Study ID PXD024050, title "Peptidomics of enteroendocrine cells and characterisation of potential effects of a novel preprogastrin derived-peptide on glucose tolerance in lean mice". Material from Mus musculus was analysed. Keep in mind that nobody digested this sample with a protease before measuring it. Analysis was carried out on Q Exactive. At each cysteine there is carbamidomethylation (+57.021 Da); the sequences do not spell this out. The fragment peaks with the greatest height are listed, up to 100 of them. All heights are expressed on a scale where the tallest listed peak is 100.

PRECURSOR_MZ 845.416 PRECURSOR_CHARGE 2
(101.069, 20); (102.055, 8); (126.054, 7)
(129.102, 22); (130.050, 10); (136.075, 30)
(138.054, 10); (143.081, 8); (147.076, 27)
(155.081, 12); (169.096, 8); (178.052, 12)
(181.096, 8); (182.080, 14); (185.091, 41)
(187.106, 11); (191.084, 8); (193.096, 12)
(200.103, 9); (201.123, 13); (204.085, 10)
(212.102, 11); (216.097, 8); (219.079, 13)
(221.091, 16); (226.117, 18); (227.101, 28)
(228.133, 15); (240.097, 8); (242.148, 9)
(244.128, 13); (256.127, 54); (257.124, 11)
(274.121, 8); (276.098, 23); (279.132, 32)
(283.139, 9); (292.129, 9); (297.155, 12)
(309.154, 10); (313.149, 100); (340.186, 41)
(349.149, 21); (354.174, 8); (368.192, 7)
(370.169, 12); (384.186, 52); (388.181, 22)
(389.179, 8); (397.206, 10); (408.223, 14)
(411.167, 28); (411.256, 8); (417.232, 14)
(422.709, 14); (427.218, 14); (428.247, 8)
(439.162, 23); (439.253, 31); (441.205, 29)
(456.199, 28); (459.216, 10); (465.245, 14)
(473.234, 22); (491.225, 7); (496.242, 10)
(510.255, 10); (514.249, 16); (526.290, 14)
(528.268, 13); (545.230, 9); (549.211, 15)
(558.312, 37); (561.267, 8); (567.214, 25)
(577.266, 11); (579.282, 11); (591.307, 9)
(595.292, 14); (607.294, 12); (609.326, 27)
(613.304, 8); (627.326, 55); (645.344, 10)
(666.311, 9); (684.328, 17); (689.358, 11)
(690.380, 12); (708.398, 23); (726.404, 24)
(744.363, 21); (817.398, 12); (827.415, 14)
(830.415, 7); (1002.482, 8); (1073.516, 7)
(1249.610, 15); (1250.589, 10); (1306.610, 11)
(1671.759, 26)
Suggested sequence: [Acetyl]-AAAGAGPGPGVSAGPGPGAAAS
Posterior probability: 90%
Modified residues: acetylation on the N-terminus
Molecular formula: C71H112N22O26
Cleavages seen: 7 of 21
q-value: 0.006
Protein match: Set1/Ash2 histone methyltransferase complex subunit ASH2 (Ash2l, Q91X20)
Order not fixed by the main ion series: A1-A2, P7-A13, G14-G16, P17-S22
Peak annotations: 185.091 b2 | 200.103 internal AAG | 212.102 internal GPG | 216.097 internal SAG | 226.117 internal AGP | 228.133 a3 | 244.128 internal GVS | 256.127 b3 | 257.124 internal AGAG | 283.139 internal GAGP | 297.155 internal PGAA | 309.154 internal GPGP | 313.149 b4 | 368.192 internal PGAAA | 384.186 b5 | 408.223 internal PGPGV | 441.205 b6 | 473.234 y6 | 577.266 b8-H2O | 666.311 y9-H2O | 684.328 y9 | 830.415 b11-H2O | 1249.610 y16